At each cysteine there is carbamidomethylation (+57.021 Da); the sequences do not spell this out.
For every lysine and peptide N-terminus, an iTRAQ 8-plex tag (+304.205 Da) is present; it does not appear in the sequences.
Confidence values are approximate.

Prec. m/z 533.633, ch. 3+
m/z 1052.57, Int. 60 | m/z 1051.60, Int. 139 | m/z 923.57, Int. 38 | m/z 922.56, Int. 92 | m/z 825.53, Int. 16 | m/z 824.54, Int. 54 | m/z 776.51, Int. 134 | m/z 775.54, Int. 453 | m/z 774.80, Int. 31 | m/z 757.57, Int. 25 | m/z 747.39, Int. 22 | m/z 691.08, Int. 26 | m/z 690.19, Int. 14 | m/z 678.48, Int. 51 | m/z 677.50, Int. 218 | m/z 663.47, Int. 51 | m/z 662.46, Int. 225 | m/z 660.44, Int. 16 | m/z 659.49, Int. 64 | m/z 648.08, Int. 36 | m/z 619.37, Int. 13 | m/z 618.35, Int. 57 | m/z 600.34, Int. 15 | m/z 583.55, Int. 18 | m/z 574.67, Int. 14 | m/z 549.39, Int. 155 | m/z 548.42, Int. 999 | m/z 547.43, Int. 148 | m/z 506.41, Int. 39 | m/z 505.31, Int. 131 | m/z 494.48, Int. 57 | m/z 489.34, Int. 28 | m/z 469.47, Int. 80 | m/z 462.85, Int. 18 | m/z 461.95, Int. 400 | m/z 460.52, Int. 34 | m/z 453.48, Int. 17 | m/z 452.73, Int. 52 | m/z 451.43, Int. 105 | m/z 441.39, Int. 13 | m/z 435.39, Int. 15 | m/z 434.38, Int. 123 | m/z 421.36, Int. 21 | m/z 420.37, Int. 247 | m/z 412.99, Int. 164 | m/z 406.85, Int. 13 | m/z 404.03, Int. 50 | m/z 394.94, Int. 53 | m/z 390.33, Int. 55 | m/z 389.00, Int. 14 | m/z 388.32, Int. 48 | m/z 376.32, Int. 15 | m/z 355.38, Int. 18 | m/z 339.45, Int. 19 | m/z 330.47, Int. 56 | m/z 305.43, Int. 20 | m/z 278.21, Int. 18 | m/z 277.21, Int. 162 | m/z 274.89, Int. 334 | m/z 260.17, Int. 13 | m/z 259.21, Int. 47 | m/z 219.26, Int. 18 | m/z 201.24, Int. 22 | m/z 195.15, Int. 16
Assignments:
y1 +K 451.43
y2 +P 548.42
y2++ 274.89
y3 +E 677.50
y4 +M[Oxidation] 824.54
y4++ 412.99
y5++ +I 469.47
b1 +E 434.38
b2 +L 547.43
b3 +D 662.46
b4 +I 775.54
b4++ 388.32
b5 +M[Oxidation] 922.56
b5++ 461.95
b6 +E 1051.60
y3-H2O 659.49
y5-H2O++ 460.52
b4-H2O 757.57
b1 isotope 435.39
y2 isotope 549.39
y3-H2O isotope 660.44
b3 isotope 663.47
y3 isotope 678.48
b4 isotope 776.51
y4 isotope 825.53
b5 isotope 923.57
Putative IDs:
#1 ELDIM[Oxidation]EPK: 0.99
Modified residues: oxidation on M5
Matched intensity: 73%
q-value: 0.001
From protein: 26S proteasome non-ATPase regulatory subunit 2 (Psmd2, Q4FZT9)
Position in protein: 336-343
Residues the ladder does not order: none

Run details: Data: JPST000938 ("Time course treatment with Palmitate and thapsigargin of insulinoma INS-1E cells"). Source species: Rattus rattus. The sample: material: INS-1E insulinoma cells; strain: INS-1E. Protease for the digest: trypsin. Setup: LTQ Orbitrap Velos, CID. Fragments were measured at unit resolution, so match them within 0.5 m/z.